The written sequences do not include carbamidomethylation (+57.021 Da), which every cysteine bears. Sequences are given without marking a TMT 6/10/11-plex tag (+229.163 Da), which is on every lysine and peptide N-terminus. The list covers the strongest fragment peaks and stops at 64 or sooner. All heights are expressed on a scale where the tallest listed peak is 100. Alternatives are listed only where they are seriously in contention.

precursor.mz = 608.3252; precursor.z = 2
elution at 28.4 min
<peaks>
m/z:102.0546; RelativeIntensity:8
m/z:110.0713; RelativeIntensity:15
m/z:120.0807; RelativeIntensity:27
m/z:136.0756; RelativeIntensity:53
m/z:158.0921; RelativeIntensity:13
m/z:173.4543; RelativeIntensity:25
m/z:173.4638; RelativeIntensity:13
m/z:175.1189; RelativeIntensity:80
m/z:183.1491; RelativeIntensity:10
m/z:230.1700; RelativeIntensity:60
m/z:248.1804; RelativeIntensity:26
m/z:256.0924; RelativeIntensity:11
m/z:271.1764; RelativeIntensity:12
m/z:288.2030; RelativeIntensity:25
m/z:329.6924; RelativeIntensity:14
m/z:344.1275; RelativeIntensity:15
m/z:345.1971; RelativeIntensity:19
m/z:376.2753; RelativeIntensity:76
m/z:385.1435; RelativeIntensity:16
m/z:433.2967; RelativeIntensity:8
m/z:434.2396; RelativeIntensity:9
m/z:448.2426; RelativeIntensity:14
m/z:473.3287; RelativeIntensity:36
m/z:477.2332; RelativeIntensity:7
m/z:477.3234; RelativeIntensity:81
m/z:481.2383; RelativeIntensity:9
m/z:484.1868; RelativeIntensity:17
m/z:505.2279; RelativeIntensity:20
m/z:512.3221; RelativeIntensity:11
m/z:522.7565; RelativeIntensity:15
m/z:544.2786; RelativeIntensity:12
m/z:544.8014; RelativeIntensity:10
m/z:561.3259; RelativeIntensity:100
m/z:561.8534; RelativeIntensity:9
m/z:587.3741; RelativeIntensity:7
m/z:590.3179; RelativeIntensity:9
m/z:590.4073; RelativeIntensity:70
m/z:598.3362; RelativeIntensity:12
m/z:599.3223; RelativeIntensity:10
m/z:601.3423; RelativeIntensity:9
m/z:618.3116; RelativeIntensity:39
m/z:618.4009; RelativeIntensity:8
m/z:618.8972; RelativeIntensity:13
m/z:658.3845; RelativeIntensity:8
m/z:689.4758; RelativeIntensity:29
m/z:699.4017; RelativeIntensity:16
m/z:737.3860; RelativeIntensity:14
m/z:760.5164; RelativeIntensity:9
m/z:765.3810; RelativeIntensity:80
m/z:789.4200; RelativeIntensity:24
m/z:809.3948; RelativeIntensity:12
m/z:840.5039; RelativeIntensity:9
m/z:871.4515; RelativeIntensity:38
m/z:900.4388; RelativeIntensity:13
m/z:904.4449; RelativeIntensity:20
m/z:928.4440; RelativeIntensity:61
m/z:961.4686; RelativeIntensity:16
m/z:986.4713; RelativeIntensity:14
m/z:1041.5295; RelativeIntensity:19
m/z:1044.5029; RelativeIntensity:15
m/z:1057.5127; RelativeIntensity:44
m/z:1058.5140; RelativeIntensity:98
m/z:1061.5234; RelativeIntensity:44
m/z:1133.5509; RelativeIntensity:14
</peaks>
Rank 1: DCLFYLR, probability 99%
Mods: only the fixed ones
Error: +3.1 ppm
Intensity explained: 37%
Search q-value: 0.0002
Protein match: E3 ubiquitin-protein ligase RNF31 (RNF31, Q96EP0)
Protein positions: 929-935
Neutral mass: 1214.636 Da
Assignments:
120.0807,imm F
136.0756,imm Y
158.0921,y1-17
175.1189,y1
230.1700,whole tag
271.1764,y2-17
288.2030,y2
345.1971,b1
434.2396,y3-17
477.2332,a2
505.2279,b2
590.3179,a3
598.3362,y4
599.3223,precursor-18^2
618.3116,b3
737.3860,a4
765.3810,b4
871.4515,y6
928.4440,b5
1041.5295,b6
Probably co-isolated: MSIPMDGTAVITK (3+, m/z 608.01): y1 376.2753, b2 448.2426, y2 477.3234, b3 561.3259, y3 590.4073, b4 658.3845, y4 689.4758, y5 760.5164, b5 789.4200, b6 904.4449, b7 961.4686, b9 1133.5509

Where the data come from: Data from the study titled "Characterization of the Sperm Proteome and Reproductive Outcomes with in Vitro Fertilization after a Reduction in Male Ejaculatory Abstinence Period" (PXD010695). Organism(s): Homo sapiens. Experimental condition: material: sperm from semen; clinical group: normal. The protease used was trypsin. Measured on Orbitrap Fusion (HCD).